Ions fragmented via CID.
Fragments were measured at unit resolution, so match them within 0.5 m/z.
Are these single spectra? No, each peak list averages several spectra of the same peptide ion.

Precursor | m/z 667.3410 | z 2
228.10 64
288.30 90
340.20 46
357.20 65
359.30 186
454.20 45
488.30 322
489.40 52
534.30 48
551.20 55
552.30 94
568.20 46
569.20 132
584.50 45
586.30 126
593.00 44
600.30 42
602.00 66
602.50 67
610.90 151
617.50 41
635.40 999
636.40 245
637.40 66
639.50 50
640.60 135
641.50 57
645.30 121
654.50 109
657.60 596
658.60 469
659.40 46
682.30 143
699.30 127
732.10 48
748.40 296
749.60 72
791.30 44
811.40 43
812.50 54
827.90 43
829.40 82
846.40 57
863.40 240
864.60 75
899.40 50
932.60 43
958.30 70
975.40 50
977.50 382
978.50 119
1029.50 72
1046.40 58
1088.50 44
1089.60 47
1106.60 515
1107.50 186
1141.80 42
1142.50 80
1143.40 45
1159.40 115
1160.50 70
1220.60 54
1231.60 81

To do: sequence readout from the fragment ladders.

In neutral form, the 2+ precursor at m/z 667.3410 has a mass of 1332.667 Da.

y ladder (C-terminus first), start = water + proton (19.018):
y2 288.30: +269.28 = a mass that would fit L/I + R
y3 359.30: +71.00 = A
y4 488.30: +129.00 = E
y5 635.40: +147.10 = F
y6 748.40: +113.00 = L/I
y7 863.40: +115.00 = D
y8 977.50: +114.10 = N
y9 1106.60: +129.10 = E
y10 1220.60: +114.00 = N
From the end of the y ladder to the whole peptide (MH+): 113.07 = L/I

b ions, from the N-terminus, starting at a proton (1.007):
b2 228.10: +227.09 = a mass that would fit A + R, or K/Q + V, or L/I + N
b3 357.20: +129.10 = E
b5 586.30: +229.10 = a mass that would fit D + N, or K/Q + T
b6 699.30: +113.00 = L/I
b7 846.40: +147.10 = F
b8 975.40: +129.00 = E
b9 1046.40: +71.00 = A
Delta mass, final b ion to full peptide (MH+ minus water): 269.26 = a mass that would fit L/I + R

The steps fix LNENDLFEA{269.28}, where a mass stands for residues that they leave open. L is written for L/I.

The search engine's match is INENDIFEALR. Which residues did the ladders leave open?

The gap of 269.28 is LR, calculated 269.185.
The whole peptide comes to 1332.667 Da, against 1332.667 measured.

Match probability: 99%
Peak labels: b2 228.10, y2 288.30, b3-NH3 340.20, b3 357.20, y3 359.30, b4-NH3 454.20, y4 488.30, b5-H2O 568.20, b5-NH3 569.20, b5 586.30, y10(2+) 610.90, y5 635.40, y5 13C 636.40, b6-NH3 682.30, b6 699.30, y6 748.40, y6 13C 749.60, b7-NH3 829.40, b7 846.40, y7 863.40, y7 13C 864.60, b8 975.40, y8 977.50, y8 13C 978.50, b9-NH3 1029.50, b9 1046.40, y9-H2O 1088.50, y9-NH3 1089.60, y9 1106.60, y9 13C 1107.50, b10-NH3 1142.50, b10-NH3 13C 1143.40, y10 1220.60